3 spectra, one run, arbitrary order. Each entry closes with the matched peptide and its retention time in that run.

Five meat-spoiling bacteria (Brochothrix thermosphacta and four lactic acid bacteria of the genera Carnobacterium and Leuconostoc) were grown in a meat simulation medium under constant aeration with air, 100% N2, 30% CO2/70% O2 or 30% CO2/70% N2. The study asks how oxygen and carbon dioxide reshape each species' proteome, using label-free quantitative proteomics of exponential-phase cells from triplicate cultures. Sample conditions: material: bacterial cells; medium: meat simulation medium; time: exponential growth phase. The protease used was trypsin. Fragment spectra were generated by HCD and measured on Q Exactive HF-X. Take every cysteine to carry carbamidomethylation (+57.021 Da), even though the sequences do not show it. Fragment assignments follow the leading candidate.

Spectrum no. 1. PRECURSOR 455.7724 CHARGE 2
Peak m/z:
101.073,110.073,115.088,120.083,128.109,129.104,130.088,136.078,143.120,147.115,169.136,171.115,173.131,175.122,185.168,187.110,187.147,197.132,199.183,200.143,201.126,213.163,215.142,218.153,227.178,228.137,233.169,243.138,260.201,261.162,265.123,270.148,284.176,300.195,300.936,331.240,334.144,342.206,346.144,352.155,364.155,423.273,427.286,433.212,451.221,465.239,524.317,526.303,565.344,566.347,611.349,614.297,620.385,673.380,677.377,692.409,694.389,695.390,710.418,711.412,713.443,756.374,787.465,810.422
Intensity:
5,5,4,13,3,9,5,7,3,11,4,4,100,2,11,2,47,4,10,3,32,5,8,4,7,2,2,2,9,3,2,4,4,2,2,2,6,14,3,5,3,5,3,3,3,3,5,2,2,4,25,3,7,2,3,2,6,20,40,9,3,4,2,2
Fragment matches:
| m/z | ion |
|---|---|
| 129.104 | y1-H2O |
| 130.088 | y1-NH3 |
| 136.078 | imm Y |
| 147.115 | y1 |
| 173.131 | a2 |
| 185.168 | internal LV-CO |
| 187.110 | internal VS |
| 201.126 | b2 |
| 213.163 | internal LV |
| 260.201 | y2 |
| 265.123 | internal TY |
| 300.195 | b3 |
| 334.144 | internal STY-H2O |
| 352.155 | internal STY |
| 465.239 | internal STYL |
| 524.317 | y4 |
| 611.349 | y5 |
| 692.409 | y6-H2O |
| 710.418 | y6 |
ID: SLVSTYLK - 0.99
RT: 45.9 min

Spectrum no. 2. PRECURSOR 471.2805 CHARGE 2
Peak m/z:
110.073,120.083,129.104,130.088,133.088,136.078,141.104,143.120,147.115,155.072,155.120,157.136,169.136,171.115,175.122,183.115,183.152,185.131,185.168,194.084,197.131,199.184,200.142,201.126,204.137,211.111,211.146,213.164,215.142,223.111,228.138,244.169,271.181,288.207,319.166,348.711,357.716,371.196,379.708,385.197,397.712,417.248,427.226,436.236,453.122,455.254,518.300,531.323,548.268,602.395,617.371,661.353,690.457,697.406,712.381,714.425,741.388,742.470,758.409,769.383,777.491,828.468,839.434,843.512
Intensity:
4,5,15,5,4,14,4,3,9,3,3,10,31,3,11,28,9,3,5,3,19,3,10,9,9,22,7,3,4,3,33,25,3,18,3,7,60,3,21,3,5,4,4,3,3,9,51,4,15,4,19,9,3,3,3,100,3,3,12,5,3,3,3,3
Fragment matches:
| m/z | ion |
|---|---|
| 169.136 | internal PV-CO |
| 175.122 | y1 |
| 183.115 | internal VT-H2O |
| 197.131 | internal PV |
| 200.142 | a2 |
| 201.126 | internal VT |
| 211.111 | b2-NH3 |
| 228.138 | b2 |
| 271.181 | y2-NH3 |
| 288.207 | y2 |
| 348.711 | y6-H2O^2+ |
| 357.716 | y6^2+ |
| 417.248 | y3 |
| 427.226 | internal PVTE |
| 518.300 | y4 |
| 617.371 | y5 |
| 714.425 | y6 |
| 828.468 | y7 |
ID: LNPVTELR - 0.99
RT: 41.7 min

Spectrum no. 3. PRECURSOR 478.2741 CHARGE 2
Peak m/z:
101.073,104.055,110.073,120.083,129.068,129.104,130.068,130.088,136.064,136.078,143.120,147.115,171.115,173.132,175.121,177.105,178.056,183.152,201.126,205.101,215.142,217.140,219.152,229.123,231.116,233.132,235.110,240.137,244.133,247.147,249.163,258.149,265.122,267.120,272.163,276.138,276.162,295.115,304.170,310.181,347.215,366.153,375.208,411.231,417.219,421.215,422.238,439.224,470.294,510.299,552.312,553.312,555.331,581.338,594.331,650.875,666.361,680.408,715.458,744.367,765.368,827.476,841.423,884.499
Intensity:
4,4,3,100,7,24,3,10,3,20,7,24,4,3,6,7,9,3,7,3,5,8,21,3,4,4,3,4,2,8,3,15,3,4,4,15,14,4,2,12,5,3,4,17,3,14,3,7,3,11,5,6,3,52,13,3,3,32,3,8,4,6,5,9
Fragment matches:
| m/z | ion |
|---|---|
| 101.073 | a2 |
| 120.083 | imm F |
| 129.068 | b2 |
| 129.104 | y1-H2O |
| 130.088 | y1-NH3 |
| 136.078 | imm Y |
| 143.120 | internal VA-CO |
| 147.115 | y1 |
| 171.115 | internal VA |
| 173.132 | internal VT-CO |
| 177.105 | internal GF-CO |
| 201.126 | internal VT |
| 205.101 | internal GF |
| 219.152 | internal FV-CO |
| 247.147 | internal FV |
| 265.122 | internal TY |
| 272.163 | internal AVT |
| 276.138 | b3 |
| 304.170 | internal GFV |
| 310.181 | y2 |
| 347.215 | a4 |
| 375.208 | b4 |
| 411.231 | y3 |
| 510.299 | y4 |
| 581.338 | y5 |
| 680.408 | y6 |
| 827.476 | y7 |
| 884.499 | y8 |
ID: AGFVAVTYK - 0.99
RT: 41.8 min